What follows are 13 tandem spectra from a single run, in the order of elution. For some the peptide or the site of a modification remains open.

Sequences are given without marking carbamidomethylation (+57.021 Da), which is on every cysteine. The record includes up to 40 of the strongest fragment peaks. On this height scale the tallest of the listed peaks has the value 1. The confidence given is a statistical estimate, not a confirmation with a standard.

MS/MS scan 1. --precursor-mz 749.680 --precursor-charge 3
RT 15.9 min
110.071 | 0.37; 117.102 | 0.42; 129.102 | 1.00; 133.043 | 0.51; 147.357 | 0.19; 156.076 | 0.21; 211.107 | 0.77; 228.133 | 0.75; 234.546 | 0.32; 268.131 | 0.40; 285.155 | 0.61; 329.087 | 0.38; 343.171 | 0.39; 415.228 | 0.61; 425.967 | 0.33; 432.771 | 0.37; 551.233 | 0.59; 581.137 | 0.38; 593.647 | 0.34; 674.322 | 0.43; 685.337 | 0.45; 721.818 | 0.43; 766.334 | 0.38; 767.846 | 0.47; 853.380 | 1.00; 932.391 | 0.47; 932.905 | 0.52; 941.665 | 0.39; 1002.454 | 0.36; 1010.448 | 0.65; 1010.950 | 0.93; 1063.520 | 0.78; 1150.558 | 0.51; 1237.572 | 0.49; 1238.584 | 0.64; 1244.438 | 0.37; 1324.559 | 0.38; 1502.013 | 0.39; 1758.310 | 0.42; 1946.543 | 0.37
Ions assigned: 551.233 [y4], 853.380 [y7 +SSK], 1063.520 [y9 +PI], 1150.558 [y10 +S], 1237.572 [y11 +S], 767.846 [y13 2+ +CH], 932.391 [y16 2+ +NSQ], 228.133 [b2 +VQ], 285.155 [b3 +G], 1010.448 [b9], 211.107 [b2-NH3], 268.131 [b3-NH3], 110.071 [imm(H)], 133.043 [imm(C(cam))], 1238.584 [y11 M+1]
Putative peptide: VQGVNSQCHSSPISSKCESR
How sure: 0.90
Modifications: only the fixed ones
Bond coverage: 9 of 19

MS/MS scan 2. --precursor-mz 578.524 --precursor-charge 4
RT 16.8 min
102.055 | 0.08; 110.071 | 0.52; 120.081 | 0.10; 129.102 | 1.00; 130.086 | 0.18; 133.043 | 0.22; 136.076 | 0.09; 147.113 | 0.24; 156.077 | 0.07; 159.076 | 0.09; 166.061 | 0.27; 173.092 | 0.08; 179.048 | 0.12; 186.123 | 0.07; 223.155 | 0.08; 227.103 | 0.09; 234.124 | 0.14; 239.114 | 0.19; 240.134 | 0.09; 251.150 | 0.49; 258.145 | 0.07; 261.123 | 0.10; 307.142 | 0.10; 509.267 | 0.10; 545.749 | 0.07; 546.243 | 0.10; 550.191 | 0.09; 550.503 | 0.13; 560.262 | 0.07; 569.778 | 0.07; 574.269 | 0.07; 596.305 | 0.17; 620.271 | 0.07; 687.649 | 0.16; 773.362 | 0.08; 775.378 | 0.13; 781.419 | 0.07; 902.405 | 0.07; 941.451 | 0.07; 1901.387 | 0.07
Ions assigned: 147.113 [y1 +K], 509.267 [y4 +FSQ], 596.305 [y5 +S], 781.419 [y7 +GK], 941.451 [y8 +C], 687.649 [y18 3+], 251.150 [b2 +IH], 129.102 [y1-H2O], 130.086 [y1-NH3], 258.145 [y2-NH3], 173.092 [y3-NH3 2+], 223.155 [a2], 574.269 [p-NH3 4+], 159.076 [internal TG], 186.123 [internal GK], 239.114 [internal HT], 261.123 [internal PY], 102.055 [imm(E)], 110.071 [imm(H)], 120.081 [imm(F)], 133.043 [imm(C(cam))], 136.076 [imm(Y)]
Putative peptide: IHTGARPYECGQCGKSFSQK
How sure: 0.90
Modifications: only the fixed ones
Bond coverage: 6 of 19

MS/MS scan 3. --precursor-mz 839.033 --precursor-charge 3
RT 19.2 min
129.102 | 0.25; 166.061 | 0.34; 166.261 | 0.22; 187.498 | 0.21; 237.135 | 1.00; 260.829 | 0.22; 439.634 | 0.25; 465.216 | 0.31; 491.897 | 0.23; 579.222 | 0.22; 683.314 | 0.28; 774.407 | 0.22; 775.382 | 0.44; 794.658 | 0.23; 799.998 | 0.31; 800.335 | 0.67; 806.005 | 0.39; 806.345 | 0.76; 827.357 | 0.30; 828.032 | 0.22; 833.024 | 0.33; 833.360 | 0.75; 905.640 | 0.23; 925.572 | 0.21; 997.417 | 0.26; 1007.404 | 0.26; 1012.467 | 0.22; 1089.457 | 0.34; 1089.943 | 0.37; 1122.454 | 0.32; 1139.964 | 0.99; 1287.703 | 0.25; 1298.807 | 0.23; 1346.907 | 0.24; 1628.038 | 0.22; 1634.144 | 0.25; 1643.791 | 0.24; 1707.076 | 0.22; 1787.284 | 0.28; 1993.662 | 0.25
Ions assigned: 683.314 [y5], 1089.457 [y17 2+], 1139.964 [y18 2+ +T], 806.005 [y19 3+ +H], 237.135 [b2 +VH], 129.102 [y1-H2O], 833.024 [p-H2O 3+], 833.360 [p-NH3 3+], 806.345 [y19 3+ M+1]
Putative peptide: VHTGERPYECEECGKCFTQK
How sure: 0.60

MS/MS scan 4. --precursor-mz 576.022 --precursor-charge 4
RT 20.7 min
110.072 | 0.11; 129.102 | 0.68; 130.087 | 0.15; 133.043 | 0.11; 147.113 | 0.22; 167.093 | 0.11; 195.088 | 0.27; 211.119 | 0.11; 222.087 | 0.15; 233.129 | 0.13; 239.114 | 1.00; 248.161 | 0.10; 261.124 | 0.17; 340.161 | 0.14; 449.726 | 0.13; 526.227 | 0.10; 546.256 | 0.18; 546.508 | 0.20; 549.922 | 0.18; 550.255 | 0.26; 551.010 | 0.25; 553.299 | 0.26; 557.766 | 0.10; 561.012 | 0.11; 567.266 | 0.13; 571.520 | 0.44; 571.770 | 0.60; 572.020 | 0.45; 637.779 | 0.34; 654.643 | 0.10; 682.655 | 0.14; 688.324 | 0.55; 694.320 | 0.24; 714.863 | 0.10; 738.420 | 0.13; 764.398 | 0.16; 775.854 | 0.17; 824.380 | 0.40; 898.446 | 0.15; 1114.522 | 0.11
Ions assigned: 147.113 [y1 +K], 248.161 [y2 +T], 553.299 [y5 +GFT], 738.420 [y7 +GK], 898.446 [y8 +C], 449.726 [y8 2+], 1114.522 [y10 +SE], 557.766 [y10 2+], 637.779 [y11 2+ +C], 694.320 [y12 2+ +I], 775.854 [y13 2+ +Y], 824.380 [y14 2+ +P], 549.922 [y14 3+], 654.643 [y17 3+ +GEK], 688.324 [y18 3+ +T], 239.114 [b2 +TH], 340.161 [b3 +T], 526.227 [b5 +GE], 129.102 [y1-H2O], 130.087 [y1-NH3], 211.119 [a2], 571.520 [p-H2O 4+], 571.770 [p-NH3 4+], 233.129 [internal PY-CO], 261.124 [internal PY], 110.072 [imm(H)], 133.043 [imm(C(cam))], 550.255 [y14 3+ M+1], 572.020 [p-NH3 4+ M+1]
Putative peptide: THTGEKPYICSECGKGFTTK
How sure: 0.99
Modifications: only the fixed ones
Bond coverage: 13 of 19

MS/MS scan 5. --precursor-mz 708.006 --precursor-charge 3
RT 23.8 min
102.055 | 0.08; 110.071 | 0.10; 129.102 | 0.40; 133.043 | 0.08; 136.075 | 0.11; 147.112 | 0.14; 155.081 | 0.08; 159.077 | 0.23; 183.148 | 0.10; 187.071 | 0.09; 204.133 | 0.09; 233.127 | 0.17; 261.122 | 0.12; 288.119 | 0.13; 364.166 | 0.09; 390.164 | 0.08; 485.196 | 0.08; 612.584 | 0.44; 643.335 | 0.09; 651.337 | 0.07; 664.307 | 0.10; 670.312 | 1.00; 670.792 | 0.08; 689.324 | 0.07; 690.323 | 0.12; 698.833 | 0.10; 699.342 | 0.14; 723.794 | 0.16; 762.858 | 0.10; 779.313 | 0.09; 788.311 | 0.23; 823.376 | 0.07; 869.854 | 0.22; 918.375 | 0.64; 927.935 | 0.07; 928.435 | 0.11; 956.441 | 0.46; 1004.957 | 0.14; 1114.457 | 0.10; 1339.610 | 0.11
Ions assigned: 147.112 [y1 +K], 204.133 [y2 +G], 364.166 [y3 +C], 1114.457 [y9], 1339.610 [y11 +PK], 670.312 [y11 2+], 762.858 [y13 2+ +GK], 927.935 [y17 2+], 956.441 [y18 2+ +G], 1004.957 [y19 2+ +P], 129.102 [y1-H2O], 183.148 [a2], 485.196 [internal PGGSAD], 102.055 [imm(E)], 133.043 [imm(C(cam))], 928.435 [y17 2+ M+1]
Putative peptide: LPGGSADGKPKNFTCEVCGK
How sure: 0.90
Modifications: only the fixed ones
Bond coverage: 9 of 19

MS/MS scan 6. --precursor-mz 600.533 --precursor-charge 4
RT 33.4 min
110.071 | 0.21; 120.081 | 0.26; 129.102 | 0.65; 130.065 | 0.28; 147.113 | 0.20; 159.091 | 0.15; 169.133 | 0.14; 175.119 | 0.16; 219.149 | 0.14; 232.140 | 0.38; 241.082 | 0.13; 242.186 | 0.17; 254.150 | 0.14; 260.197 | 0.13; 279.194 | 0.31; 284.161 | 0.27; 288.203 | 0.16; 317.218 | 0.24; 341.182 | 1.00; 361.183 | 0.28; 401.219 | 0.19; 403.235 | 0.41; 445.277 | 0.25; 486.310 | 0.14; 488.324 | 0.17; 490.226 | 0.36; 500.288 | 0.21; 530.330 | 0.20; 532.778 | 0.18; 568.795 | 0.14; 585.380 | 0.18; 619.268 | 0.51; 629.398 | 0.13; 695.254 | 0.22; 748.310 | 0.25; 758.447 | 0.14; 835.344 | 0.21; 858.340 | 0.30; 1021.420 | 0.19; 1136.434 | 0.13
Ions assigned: 175.119 [y1 +R], 232.140 [y2 +G], 361.183 [y3 +E], 490.226 [y4 +E], 619.268 [y5 +E], 748.310 [y6 +E], 835.344 [y7 +S], 1021.420 [y8 +W], 858.340 [y14 2+], 242.186 [b2 +IK], 488.324 [b4 +FV], 585.380 [b5 +P], 695.254 [internal PCGHQD], 110.071 [imm(H)], 120.081 [imm(F)], 159.091 [imm(W)]
Putative peptide: IKFVPVPCGHQDWSEEEEGR
How sure: 0.99
Modifications: only the fixed ones
Bond coverage: 12 of 19

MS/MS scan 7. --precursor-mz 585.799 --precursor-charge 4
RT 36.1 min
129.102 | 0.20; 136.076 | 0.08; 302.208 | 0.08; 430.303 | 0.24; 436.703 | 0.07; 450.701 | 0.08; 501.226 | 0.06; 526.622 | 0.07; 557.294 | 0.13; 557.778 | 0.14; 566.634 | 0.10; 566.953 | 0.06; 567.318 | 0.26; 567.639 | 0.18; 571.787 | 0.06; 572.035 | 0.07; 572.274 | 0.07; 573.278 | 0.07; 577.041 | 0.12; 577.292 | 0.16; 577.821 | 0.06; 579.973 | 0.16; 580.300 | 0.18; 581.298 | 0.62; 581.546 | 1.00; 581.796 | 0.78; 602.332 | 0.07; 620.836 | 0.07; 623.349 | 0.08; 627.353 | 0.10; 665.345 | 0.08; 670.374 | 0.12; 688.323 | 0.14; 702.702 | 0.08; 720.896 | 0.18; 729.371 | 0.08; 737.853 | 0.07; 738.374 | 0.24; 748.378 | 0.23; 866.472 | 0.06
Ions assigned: 623.349 [y5], 738.374 [y6 +D], 866.472 [y7 +K], 620.836 [y10 2+ +FQV], 670.374 [y11 2+ +V], 720.896 [y12 2+ +T], 526.622 [y13 3+ +H], 602.332 [y15 3+ +LN], 729.371 [y18 3+ +EHD], 748.378 [y19 3+ +G], 450.701 [b8 2+], 501.226 [b9 2+ +T], 688.323 [b12 2+ +VFQ], 737.853 [b13 2+ +V], 573.278 [b15 3+ +KD], 581.298 [p-H2O 4+], 581.546 [p-NH3 4+], 581.796 [p-NH3 4+ M+1]
Putative peptide: PGEHDLNHTVFQVKDSTFLR
How sure: 0.99
Modifications: none
Bond coverage: 11 of 19

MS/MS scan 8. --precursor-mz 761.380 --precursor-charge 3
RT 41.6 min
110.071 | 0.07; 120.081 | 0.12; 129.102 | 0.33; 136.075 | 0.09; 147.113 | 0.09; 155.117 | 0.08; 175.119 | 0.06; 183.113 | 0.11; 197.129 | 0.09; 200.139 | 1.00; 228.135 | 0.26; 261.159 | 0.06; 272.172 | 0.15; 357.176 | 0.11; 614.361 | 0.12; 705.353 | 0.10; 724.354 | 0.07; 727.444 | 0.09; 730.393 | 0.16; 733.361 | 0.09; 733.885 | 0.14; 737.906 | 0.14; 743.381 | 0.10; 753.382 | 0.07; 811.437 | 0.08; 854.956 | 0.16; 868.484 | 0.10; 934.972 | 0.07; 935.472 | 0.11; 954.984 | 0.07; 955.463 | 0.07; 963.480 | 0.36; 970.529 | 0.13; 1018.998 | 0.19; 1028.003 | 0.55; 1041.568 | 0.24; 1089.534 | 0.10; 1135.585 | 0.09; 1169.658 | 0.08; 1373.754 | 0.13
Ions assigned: 175.119 [y1 +R], 272.172 [y2 +P], 614.361 [y5 +TQL], 727.444 [y6 +L], 970.529 [y8 +NE], 1041.568 [y9 +A], 1169.658 [y10 +K], 1373.754 [y12 +GF], 737.906 [y13 2+ +T], 811.437 [y14 2+ +F], 854.956 [y15 2+ +S], 934.972 [y16 2+ +C], 963.480 [y17 2+ +G], 1028.003 [y18 2+ +E], 228.135 [b2 +NI], 357.176 [b3 +E], 1018.998 [y18-H2O 2+], 200.139 [a2], 120.081 [imm(F)], 935.472 [y16 2+ M+1]
Putative peptide: NIEGCSFTGFKANELTQLPR
How sure: 0.99
Modifications: only the fixed ones
Bond coverage: 14 of 19

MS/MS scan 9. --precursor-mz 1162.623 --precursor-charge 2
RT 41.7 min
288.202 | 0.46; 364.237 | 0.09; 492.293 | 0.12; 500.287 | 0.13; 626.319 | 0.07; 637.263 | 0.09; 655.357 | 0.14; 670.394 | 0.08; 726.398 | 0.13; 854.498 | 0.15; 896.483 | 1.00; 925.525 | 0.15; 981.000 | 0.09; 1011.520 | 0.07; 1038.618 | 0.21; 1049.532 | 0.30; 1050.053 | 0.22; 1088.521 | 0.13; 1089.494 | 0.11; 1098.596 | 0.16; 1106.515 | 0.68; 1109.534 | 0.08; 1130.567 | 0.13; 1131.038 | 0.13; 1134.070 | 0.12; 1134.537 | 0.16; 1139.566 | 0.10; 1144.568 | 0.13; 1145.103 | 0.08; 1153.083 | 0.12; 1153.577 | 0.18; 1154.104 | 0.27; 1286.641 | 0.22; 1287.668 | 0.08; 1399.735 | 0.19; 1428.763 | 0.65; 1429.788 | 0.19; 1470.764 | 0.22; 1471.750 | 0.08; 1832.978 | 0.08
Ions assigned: 288.202 [y2 +LR], 500.287 [y4 +PD], 670.394 [y6 +GL], 896.483 [y8 +PE], 1011.520 [y9 +D], 1139.566 [y10 +Q], 1286.641 [y11 +F], 1399.735 [y12 +I], 1470.764 [y13 +A], 1832.978 [y16 +YAK], 981.000 [y17 2+ +Q], 1049.532 [y18 2+ +H], 364.237 [b3 +LLH], 492.293 [b4 +Q], 655.357 [b5 +Y], 726.398 [b6 +A], 854.498 [b7 +K], 925.525 [b8 +A], 1038.618 [b9 +I], 1428.763 [b12 +FQD], 1154.104 [p-NH3 2+]
Putative peptide: LLHQYAKAIFQDPEGLPDLR
How sure: 0.99
Modifications: none
Bond coverage: 14 of 19

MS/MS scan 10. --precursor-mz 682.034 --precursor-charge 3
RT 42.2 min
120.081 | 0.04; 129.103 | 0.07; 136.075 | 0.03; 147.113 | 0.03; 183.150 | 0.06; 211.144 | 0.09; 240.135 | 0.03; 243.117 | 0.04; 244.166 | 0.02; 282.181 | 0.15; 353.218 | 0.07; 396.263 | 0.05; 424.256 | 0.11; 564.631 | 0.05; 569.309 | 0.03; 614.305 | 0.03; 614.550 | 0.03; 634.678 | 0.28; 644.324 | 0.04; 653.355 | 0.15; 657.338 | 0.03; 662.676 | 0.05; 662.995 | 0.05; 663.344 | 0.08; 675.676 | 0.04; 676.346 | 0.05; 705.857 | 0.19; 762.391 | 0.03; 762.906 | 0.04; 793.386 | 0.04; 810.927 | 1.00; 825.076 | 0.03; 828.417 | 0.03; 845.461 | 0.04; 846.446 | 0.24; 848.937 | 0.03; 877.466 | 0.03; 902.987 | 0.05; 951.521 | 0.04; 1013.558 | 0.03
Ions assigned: 657.338 [y12 2+], 705.857 [y13 2+ +P], 810.927 [y15 2+ +PL], 846.446 [y16 2+ +A], 902.987 [y17 2+ +L], 951.521 [y18 2+ +P], 634.678 [y18 3+], 240.135 [b3 +AAP], 353.218 [b4 +L], 424.256 [b5 +A], 396.263 [a5], 183.150 [internal PL-CO], 211.144 [internal PL], 282.181 [internal APL]
Putative peptide: AAPLAPLPAPSPRWGLGCGR
How sure: 0.90
Modifications: only the fixed ones
Bond coverage: 6 of 19

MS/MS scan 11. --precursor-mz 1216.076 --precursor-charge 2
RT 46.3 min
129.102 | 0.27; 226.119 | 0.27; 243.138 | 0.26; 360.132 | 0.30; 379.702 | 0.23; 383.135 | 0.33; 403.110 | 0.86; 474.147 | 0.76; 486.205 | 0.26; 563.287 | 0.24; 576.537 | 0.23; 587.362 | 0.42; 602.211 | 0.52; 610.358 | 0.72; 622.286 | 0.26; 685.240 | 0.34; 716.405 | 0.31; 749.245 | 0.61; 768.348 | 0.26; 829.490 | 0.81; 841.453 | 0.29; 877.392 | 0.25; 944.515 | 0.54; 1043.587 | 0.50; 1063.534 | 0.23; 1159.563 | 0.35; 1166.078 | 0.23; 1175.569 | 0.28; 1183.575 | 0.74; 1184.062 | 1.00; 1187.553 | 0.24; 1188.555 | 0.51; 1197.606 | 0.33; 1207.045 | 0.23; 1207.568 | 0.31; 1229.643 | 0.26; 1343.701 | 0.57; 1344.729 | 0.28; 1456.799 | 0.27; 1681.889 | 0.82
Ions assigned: 587.362 [y5], 716.405 [y6 +E], 829.490 [y7 +L], 944.515 [y8 +D], 1043.587 [y9 +V], 1343.701 [y11 +NW], 1456.799 [y12 +L], 1681.889 [y14 +PQ], 841.453 [y14 2+], 129.102 [y1-H2O], 403.110 [b3-NH3], 474.147 [b4-NH3], 602.211 [b5-NH3], 1207.568 [p-NH3 2+], 226.119 [internal PQ], 360.132 [internal CAQ]
Putative peptide: QMCAQMPQLNWVDLEGNRIK
How sure: 0.90
Modifications: only the fixed ones
Bond coverage: 8 of 19

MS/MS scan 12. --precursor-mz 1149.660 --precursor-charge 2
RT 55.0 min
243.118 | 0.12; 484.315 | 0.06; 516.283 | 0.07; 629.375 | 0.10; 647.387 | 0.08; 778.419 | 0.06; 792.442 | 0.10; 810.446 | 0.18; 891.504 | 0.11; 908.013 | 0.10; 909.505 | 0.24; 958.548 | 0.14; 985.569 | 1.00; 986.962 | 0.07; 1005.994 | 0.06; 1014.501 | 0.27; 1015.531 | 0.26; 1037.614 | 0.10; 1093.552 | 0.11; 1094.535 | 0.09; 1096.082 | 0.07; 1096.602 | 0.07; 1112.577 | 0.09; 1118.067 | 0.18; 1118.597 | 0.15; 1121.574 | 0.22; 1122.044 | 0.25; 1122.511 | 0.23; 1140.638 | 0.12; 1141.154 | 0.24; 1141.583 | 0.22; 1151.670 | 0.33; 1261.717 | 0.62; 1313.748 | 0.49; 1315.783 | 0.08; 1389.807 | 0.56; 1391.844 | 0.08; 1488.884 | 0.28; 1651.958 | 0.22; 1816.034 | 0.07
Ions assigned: 985.569 [y9], 1261.717 [y11 +LY], 1389.807 [y12 +K], 1488.884 [y13 +V], 1651.958 [y14 +Y], 908.013 [y15 2+ +Y], 958.548 [y16 2+ +T], 484.315 [b5], 647.387 [b6 +Y], 810.446 [b7 +Y], 909.505 [b8 +V], 1037.614 [b9 +K], 1313.748 [b11 +LY], 629.375 [b6-H2O], 792.442 [b7-H2O], 891.504 [b8-H2O], 1140.638 [p-H2O 2+], 1141.154 [p-NH3 2+]
Putative peptide: VGLLTYYVKLYPGEVTLLTR
How sure: 0.90
Modifications: none
Bond coverage: 7 of 19

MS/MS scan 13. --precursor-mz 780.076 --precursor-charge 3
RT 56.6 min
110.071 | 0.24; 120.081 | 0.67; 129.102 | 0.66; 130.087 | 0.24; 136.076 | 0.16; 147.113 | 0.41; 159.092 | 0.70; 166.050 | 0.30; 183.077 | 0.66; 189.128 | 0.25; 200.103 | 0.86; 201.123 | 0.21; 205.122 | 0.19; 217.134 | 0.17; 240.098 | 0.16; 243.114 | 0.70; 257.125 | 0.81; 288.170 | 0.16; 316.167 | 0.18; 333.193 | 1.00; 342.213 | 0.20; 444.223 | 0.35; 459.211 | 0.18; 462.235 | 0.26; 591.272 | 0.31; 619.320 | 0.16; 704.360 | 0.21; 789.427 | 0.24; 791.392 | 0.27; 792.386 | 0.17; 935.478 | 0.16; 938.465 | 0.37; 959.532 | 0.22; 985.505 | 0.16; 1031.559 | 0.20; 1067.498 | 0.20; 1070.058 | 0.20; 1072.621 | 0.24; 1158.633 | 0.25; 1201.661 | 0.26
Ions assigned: 147.113 [y1 +K], 333.193 [y2 +W], 462.235 [y3 +E], 591.272 [y4 +E], 704.360 [y5 +L], 791.392 [y6 +S], 938.465 [y7 +F], 1067.498 [y8 +E], 935.478 [y15 2+], 1070.058 [y18 2+ +GLV], 200.103 [b2 +AQ], 257.125 [b3 +G], 1158.633 [b11], 129.102 [y1-H2O], 130.087 [y1-NH3], 316.167 [y2-NH3], 444.223 [y3-H2O], 183.077 [b2-NH3], 240.098 [b3-NH3], 201.123 [internal VT], 459.211 [internal SLEE], 120.081 [imm(F)], 159.092 [imm(W)]
Putative peptide: AQGLVTFRDVAIEFSLEEWK
How sure: 0.99
Modifications: none
Bond coverage: 12 of 19

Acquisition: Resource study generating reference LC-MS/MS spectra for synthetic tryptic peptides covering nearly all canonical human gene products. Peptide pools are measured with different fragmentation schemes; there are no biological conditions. Sample conditions: run type: standard. The method of fragmentation was HCD. Material: synthetic peptides.